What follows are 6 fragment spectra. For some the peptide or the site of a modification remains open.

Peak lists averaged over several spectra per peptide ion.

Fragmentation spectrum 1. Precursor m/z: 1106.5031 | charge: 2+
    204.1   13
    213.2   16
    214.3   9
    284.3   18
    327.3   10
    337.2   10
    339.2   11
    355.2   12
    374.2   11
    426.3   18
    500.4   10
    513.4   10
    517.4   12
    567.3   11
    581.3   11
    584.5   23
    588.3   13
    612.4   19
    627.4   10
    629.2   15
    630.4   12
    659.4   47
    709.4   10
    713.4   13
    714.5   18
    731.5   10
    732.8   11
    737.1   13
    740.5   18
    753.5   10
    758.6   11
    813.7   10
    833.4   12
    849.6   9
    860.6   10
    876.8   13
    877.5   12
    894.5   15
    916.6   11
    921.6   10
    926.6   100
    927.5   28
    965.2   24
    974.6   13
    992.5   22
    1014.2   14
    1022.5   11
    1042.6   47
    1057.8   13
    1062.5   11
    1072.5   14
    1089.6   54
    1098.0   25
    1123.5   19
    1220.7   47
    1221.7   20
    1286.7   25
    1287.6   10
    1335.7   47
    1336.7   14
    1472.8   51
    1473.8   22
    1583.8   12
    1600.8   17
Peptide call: APDAAWQHDMYPAVAAGGGGGGR
Probability: 99%
Other contenders: nothing close
Formula: C95H138N30O30S | Order taken from the database: A1-P2, P12-A13, G17-R23
Fragment annotation:
* 284.3 = b3
* 327.3 = a4
* 337.2 = b4-H2O
* 355.2 = b4
* 426.3 = b5
* 517.4 = y7
* 588.3 = y8
* 612.4 = b6
* 659.4 = y9
* 737.1 = y16 2+
* 740.5 = b7
* 758.6 = y10
* 849.6 = a8
* 877.5 = b8
* 926.6 = y12
* 927.5 = y12 isotope
* 965.2 = y20 2+
* 974.6 = b9-H2O
* 992.5 = b9
* 1022.5 = y21 2+
* 1089.6 = y13
* 1123.5 = b10
* 1220.7 = y14
* 1221.7 = y14 isotope
* 1286.7 = b11
* 1287.6 = b11 isotope
* 1335.7 = y15
* 1336.7 = y15 isotope
* 1472.8 = y16
* 1473.8 = y16 isotope
* 1583.8 = y17-NH3
* 1600.8 = y17

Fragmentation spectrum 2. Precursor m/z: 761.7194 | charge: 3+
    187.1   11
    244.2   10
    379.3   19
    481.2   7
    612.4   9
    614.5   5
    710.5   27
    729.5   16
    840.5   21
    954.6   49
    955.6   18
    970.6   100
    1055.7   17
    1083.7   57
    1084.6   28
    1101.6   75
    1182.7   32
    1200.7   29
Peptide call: DLTRQDGALLVFDEVMTGFR
Probability: 90%
Other contenders: nothing close
Formula: C100H159N27O32S | Order taken from the database: D1-Q5, G7-L9, D13-E14, V15-T17, G18-R20
Fragment annotation:
* 379.3 = y3
* 614.5 = b5
* 710.5 = y6
* 729.5 = b6
* 840.5 = b8-NH3
* 954.6 = y8
* 955.6 = y8 isotope
* 970.6 = b9
* 1083.7 = b10
* 1101.6 = y9
* 1182.7 = b11
* 1200.7 = y10

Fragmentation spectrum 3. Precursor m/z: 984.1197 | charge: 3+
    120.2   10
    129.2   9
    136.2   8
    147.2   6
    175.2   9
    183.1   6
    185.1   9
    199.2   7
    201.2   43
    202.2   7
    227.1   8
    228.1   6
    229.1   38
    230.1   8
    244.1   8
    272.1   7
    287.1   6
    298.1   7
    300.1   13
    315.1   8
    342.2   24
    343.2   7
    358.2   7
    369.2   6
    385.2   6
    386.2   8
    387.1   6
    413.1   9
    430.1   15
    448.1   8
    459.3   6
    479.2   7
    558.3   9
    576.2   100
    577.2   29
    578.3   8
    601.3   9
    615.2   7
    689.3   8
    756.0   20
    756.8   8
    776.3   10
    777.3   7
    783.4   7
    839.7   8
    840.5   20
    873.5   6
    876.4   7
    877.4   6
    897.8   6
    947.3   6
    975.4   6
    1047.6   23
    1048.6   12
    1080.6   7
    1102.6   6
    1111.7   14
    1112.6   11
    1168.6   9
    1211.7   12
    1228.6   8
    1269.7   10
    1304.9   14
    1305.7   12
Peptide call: DLIADSIETVM[Oxidation]GAQHYDAN[Deamidated]ISIPGC[Carbamidomethyl]DK
Probability: 60%
Other contenders: DLIADSIETVM[Oxidation]GAQ[Deamidated]HYDANISIPGC[Carbamidomethyl]DK [35%]
The site of the modification is ambiguous.
Fragment annotation, taking the likeliest candidate:
* 147.2 = y1
* 201.2 = a2
* 229.1 = b2
* 244.1 = y2-H2O
* 342.2 = b3
* 385.2 = a4
* 413.1 = b4
* 479.2 = y4
* 576.2 = y5
* 577.2 = y5 isotope
* 615.2 = b6
* 689.3 = y6
* 776.3 = y7
* 947.3 = y17 2+
* 1047.6 = y19 2+
* 1168.6 = y21 2+
* 1269.7 = y23 2+
* 1304.9 = y24 2+

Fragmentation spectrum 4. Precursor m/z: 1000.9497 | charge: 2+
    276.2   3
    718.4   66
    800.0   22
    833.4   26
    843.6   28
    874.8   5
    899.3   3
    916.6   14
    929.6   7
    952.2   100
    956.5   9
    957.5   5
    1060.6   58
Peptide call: AKS[Phospho]PSSSTDINDSSQQIR
Probability: 55%
Other contenders: AKSPS[Phospho]SSTDINDSSQQIR [10%]; AKSPSSS[Phospho]TDINDSSQQIR [10%]; AKSPSS[Phospho]STDINDSSQQIR [10%]
The site of the modification is ambiguous.
Fragment annotation, taking the likeliest candidate:
* 718.4 = y6
* 833.4 = y7
* 843.6 = b9-H3PO4
* 916.6 = y17-H3PO4 2+
* 929.6 = y8-H2O
* 952.2 = precursor-H3PO4 2+
* 956.5 = b10-H3PO4
* 957.5 = b10-H3PO4 isotope
* 1060.6 = y9

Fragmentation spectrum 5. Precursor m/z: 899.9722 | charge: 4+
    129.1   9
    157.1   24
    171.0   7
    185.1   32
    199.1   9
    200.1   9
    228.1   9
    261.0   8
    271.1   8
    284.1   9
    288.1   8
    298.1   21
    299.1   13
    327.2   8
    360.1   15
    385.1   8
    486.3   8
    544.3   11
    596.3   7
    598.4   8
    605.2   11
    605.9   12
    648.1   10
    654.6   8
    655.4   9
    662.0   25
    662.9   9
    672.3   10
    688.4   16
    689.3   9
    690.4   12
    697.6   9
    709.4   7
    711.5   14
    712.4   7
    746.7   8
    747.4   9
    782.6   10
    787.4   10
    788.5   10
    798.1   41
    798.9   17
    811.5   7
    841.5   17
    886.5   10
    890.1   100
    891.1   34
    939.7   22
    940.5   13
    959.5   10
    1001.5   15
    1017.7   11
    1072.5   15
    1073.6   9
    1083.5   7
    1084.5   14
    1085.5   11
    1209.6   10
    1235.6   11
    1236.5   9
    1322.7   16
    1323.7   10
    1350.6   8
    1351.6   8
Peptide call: AILLADM[Oxidation]AHISGLVAAGVVPSPFDYADVVTTTTHK
Probability: 99%
Other contenders: nothing close
Formula: C162H258N40O50S | Order taken from the database: A1-I2, L4-G12, G17-V18, P22-F23, H34-K35
Fragment annotation:
* 157.1 = a2
* 185.1 = b2
* 284.1 = y2
* 298.1 = b3
* 385.1 = y3
* 486.3 = y4
* 605.2 = b12 2+
* 662.0 = b13 2+
* 688.4 = y6
* 689.3 = y6 isotope
* 711.5 = b14 2+
* 747.4 = b15 2+
* 782.6 = b16 2+
* 787.4 = y7
* 798.1 = y14 2+
* 841.5 = y15 2+
* 886.5 = y8
* 890.1 = y16 2+
* 939.7 = y17 2+
* 1001.5 = y9
* 1017.7 = y19 2+
* 1072.5 = y10
* 1073.6 = y10 isotope
* 1209.6 = b12
* 1235.6 = y11
* 1236.5 = y11 isotope
* 1322.7 = b13
* 1323.7 = b13 isotope
* 1350.6 = y12
* 1351.6 = y12 isotope

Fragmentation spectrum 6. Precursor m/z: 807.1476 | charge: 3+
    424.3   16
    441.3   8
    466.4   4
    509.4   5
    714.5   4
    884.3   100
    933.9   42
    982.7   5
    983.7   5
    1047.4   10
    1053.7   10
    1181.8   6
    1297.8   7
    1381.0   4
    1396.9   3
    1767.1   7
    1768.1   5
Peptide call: AAALNIVPTSTGAAKAVSLVLPNLK
Probability: 90%
Other contenders: nothing close
Formula: C109H191N29O32 | Order taken from the database: A1-L4, P8-T11, G12-A14, V17-K25
Fragment annotation:
* 424.3 = b5-NH3
* 441.3 = b5
* 884.3 = y18 2+
* 933.9 = y19 2+
* 982.7 = y9
* 1047.4 = y21 2+
* 1053.7 = y10
* 1181.8 = y11
* 1381.0 = y14
* 1767.1 = y18
* 1768.1 = y18 isotope

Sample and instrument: The sample was taken from Zea mays. Fragmentation by HCD. Fragment m/z values are accurate only to about 0.5.